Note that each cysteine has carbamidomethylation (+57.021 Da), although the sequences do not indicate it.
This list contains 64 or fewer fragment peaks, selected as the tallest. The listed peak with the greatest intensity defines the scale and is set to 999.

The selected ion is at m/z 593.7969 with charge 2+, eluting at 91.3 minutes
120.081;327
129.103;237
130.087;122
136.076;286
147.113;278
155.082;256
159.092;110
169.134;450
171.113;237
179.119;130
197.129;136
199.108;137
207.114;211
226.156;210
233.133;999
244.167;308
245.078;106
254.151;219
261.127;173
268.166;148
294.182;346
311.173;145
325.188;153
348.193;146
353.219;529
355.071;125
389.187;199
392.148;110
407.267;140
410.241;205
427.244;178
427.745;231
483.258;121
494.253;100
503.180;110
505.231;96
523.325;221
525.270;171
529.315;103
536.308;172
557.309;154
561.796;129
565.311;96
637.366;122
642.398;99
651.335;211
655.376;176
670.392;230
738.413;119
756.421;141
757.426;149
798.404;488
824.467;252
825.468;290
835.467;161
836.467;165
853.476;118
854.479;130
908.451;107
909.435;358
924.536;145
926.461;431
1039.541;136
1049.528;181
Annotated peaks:
120.081 → imm. F
129.103 → y1-H2O
130.087 → y1-NH3
147.113 → y1
197.129 → b2-CH4SO
233.133 → a2
261.127 → b2
294.182 → y2
325.188 → b3-CH4SO
389.187 → b3
392.148 → int FDE
407.267 → y3
505.231 → int FDEL
536.308 → y4
561.796 → prec-CH4SO++
651.335 → y5
798.404 → y6
908.451 → y7-H2O
909.435 → y7-NH3
926.461 → y7
1039.541 → y8
First choice: M(+15.99)LQFDELFK - 99%
Mods: oxidation on M1; Elemental formula: C55H83N11O16S; Precursor error: +4.4 ppm; Intensity explained: 40%; Neutral mass: 1185.579 Da

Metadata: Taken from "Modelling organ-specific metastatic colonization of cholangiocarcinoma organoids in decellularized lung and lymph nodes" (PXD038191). Sample from Homo sapiens. Sample details: material: decellularized lung tissue. The proteins underwent trypsin digestion. These are HCD spectra acquired on Orbitrap Fusion Lumos.